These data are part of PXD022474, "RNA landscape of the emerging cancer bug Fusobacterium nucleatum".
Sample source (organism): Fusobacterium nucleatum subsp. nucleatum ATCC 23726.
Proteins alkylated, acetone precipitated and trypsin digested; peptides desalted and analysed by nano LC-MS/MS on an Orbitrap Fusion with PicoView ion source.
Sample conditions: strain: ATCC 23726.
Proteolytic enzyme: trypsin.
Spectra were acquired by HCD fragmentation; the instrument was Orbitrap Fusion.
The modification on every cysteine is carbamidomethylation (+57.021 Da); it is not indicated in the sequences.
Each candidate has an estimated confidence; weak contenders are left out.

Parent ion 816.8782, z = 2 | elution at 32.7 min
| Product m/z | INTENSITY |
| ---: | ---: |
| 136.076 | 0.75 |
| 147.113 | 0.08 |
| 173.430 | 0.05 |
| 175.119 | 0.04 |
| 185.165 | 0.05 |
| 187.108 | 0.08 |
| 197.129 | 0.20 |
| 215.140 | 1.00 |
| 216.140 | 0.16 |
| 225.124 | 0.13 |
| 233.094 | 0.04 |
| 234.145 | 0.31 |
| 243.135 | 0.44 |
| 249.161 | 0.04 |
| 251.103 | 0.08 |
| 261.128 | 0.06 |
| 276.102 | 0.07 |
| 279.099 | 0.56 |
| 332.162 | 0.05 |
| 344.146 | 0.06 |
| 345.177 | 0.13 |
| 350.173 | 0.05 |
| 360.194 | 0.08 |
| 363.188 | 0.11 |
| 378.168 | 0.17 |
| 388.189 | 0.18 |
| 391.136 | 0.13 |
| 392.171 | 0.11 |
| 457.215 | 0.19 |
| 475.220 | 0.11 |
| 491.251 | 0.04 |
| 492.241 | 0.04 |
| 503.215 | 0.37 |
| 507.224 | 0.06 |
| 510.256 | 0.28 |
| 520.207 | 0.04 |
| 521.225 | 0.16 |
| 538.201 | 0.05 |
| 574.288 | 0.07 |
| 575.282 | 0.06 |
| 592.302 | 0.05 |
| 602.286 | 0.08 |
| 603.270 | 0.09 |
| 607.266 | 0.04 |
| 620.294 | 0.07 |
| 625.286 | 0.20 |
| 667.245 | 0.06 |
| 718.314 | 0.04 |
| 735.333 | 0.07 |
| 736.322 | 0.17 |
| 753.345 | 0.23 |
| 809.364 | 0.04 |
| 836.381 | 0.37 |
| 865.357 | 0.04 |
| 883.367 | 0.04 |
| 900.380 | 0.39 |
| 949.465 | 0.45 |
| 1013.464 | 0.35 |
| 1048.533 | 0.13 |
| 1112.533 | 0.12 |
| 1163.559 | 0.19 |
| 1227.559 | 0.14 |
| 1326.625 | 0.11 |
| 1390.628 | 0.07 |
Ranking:
#1 ELYDVIM(ox)QDFESK (99%)
Molecular formula: C72H109N15O26S | Monoisotopic mass: 1631.7389 Da | Matched intensity: 84% | Bond coverage: 11 of 12 | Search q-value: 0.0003 | Source protein: Lipoprotein (HMPREF0397_1166, D5RD81) | Residues: 169-181 | Species: Fusobacterium nucleatum | Neutral mass: 1631.742 Da
Fragment matches: 147.113 (y1), 234.145 (y2), 363.188 (y3), 510.256 (y4), 625.286 (y5), 753.345 (y6), 900.380 (y7), 1013.464 (y8), 1112.533 (y9), 1227.559 (y10), 1390.628 (y11), 243.135 (b2), 521.225 (b4), 620.294 (b5), 345.177 (y3-H2O), 735.333 (y6-H2O), 736.322 (y6-NH3), 836.381 (y7-CH4SO), 949.465 (y8-CH4SO), 1048.533 (y9-CH4SO), 1163.559 (y10-CH4SO), 1326.625 (y11-CH4SO), 225.124 (b2-H2O), 388.189 (b3-H2O), 503.215 (b4-H2O), 602.286 (b5-H2O), 215.140 (a2), 592.302 (a5), 251.103 (internal YD-CO), 261.128 (internal IM(ox)), 276.102 (internal M(ox)Q), 279.099 (internal YD), 360.194 (internal VIM(ox)), 378.168 (internal YDV), 475.220 (internal DVIM(ox)), 491.251 (internal LYDV), 520.207 (internal QDFE), 538.201 (internal M(ox)QDF), 136.076 (imm. Y), 216.140 (a2 iso1)